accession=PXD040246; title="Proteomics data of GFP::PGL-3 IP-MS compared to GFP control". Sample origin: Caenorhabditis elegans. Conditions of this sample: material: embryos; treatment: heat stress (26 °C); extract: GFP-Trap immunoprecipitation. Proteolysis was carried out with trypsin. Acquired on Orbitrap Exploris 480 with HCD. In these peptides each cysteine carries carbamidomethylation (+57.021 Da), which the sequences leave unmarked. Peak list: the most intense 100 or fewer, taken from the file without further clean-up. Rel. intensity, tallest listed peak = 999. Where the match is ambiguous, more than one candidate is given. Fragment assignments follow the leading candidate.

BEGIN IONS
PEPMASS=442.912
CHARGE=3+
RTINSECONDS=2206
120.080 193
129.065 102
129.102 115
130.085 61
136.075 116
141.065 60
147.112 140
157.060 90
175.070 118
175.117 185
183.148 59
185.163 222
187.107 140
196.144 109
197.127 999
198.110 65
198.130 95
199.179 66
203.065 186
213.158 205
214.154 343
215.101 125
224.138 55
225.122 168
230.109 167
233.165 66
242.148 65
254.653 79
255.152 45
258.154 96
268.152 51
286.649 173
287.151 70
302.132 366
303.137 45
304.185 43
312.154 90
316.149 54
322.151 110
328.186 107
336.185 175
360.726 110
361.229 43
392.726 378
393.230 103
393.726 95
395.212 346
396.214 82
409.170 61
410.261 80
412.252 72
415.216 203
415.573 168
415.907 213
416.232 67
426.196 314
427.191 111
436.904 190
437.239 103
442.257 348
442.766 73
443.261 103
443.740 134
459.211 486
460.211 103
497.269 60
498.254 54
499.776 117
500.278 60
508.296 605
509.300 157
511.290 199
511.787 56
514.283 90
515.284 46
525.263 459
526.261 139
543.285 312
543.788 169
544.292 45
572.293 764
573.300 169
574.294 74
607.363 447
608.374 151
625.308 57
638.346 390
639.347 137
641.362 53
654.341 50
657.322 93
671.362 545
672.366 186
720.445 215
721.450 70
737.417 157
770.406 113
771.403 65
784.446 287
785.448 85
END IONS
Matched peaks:
175.12	y1 +R
322.15	y2 +M(+15.99)
459.21	y3 +H
230.11	y3²⁺
572.29	y4 +L
286.65	y4²⁺
671.36	y5 +V
336.19	y5²⁺
784.45	y6 +L
392.73	y6²⁺
499.78	y8²⁺ +DV
543.29	y9²⁺ +S
242.15	b2 +QL
258.15	y2-CH4SO
395.21	y3-CH4SO
198.11	y3-CH4SO²⁺
508.30	y4-CH4SO
254.65	y4-CH4SO²⁺
607.36	y5-CH4SO
654.34	y5-NH3
304.19	y5-CH4SO²⁺
720.45	y6-CH4SO
360.73	y6-CH4SO²⁺
511.29	y9-CH4SO²⁺
224.14	b2-H2O
225.12	b2-NH3
312.15	b3-NH3
426.20	b4-H2O
525.26	b5-H2O
638.35	b6-H2O
737.42	b7-H2O
214.15	a2
436.90	precursor-H2O³⁺
175.07	internal-SD-CO
185.16	internal-VL-CO
187.11	internal-DV-CO
203.07	internal-SD
213.16	internal-VL
215.10	internal-DV
302.13	internal-SDV
316.15	internal-LSD
328.19	internal-DVL
415.22	internal-LSDV
255.15	y4-CH4SO²⁺+i
287.15	y4²⁺+i
303.14	internal-SDV+i
361.23	y6-CH4SO²⁺+i
393.23	y6²⁺+i
396.21	y3-CH4SO+i
437.24	precursor-H2O³⁺+i
460.21	y3+i
500.28	y8²⁺+i
509.30	y4-CH4SO+i
511.79	y9-CH4SO²⁺+i
543.79	y9²⁺+i
544.29	y9²⁺+2i
573.30	y4+i
639.35	b6-H2O+i
672.37	y5+i
721.45	y6-CH4SO+i
785.45	y6+i
Top candidate: QLSDVLVLHM(+15.99)R, 99%
Formula: C57H99N17O17S
Theoretical neutral mass: 1325.7126 Da
Bond coverage: 8 of 10
Organism: Caenorhabditis elegans
Neutral mass: 1325.714 Da
Order not fixed by the main ion series: Q1-L2, D4-V5